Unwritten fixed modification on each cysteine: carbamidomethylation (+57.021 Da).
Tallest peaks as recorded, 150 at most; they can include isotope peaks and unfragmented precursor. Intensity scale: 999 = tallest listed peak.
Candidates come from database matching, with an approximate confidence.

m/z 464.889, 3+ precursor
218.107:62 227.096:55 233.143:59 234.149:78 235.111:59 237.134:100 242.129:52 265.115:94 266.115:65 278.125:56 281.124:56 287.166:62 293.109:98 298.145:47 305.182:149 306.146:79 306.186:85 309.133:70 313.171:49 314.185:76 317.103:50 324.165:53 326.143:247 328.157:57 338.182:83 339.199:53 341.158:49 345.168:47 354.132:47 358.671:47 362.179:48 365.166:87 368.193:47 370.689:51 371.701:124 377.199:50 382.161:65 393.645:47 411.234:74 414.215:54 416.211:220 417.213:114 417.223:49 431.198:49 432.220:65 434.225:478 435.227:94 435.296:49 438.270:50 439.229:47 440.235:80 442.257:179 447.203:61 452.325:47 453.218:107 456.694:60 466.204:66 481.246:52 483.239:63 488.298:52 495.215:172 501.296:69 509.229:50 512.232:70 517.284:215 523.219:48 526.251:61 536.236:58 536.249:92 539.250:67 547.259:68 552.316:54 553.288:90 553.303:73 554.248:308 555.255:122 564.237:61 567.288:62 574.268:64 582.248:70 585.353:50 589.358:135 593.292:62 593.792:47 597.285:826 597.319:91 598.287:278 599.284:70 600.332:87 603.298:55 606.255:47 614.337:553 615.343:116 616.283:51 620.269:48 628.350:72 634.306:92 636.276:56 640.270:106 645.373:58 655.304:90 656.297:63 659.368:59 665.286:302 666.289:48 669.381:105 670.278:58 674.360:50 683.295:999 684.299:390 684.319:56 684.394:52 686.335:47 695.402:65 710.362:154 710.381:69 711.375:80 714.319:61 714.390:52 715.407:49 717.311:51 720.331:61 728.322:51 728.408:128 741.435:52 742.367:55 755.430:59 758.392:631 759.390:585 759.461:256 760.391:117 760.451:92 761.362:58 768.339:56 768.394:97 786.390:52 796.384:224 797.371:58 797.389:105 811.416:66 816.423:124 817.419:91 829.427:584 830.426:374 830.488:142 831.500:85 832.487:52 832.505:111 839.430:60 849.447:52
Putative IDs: {"TSHIDELYESAK": 0.99}
Modified residues: none
Chemical formula: C60H93N15O23
Explained intensity: 33%
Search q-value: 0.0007
Protein: Glutaminase kidney isoform, mitochondrial (GLS, O94925)
Taxon: Homo sapiens
Cleavage: one end was not made by the enzyme
Order not shown by the fragments: T1-H3, S10-K12
Assignments:
683.295: b6
597.285: y5
434.225: y4
684.299: b6+i
554.248: b5
665.286: b6-H2O
598.287: y5+i
326.143: b3
796.384: b7
416.211: y4-H2O
305.182: y3
555.255: b5+i
417.213: y4-H2O+i
797.389: b7+i
435.227: y4+i
536.249: b5-H2O
655.304: a6
338.182: int. SHI
411.234: a4
710.381: y6
287.166: y3-H2O
839.430: y7
666.289: b6-H2O+i
298.145: a3
439.229: b4

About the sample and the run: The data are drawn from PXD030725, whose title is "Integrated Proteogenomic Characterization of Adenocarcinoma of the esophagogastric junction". The sample derives from Homo sapiens. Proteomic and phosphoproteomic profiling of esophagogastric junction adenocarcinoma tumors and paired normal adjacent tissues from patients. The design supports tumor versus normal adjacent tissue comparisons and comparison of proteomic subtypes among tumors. Conditions of this sample: material: esophagogastric junction tissue. The protease here was trypsin. Acquisition was done on autoflex.